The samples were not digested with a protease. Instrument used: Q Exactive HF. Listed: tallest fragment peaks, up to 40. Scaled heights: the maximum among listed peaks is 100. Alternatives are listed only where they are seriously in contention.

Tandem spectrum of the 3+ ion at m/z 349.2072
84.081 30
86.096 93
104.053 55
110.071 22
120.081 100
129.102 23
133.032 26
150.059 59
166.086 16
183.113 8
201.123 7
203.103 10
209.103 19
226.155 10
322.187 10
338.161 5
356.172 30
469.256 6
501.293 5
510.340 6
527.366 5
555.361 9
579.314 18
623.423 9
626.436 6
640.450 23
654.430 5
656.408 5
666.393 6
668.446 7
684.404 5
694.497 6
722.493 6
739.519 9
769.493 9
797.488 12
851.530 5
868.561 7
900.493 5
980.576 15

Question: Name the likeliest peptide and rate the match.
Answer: KAKNLIEVM, 0.99

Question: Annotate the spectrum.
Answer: 150.06 (y1 +M), 555.36 (b5), 668.45 (b6 +I), 797.49 (b7 +E), 900.49 (y8-17), 183.11 (b2-17), 527.37 (a5), 640.45 (a6), 769.49 (a7), 84.08 (Imm-K-17), 86.10 (Imm-L/I), 104.05 (Imm-M)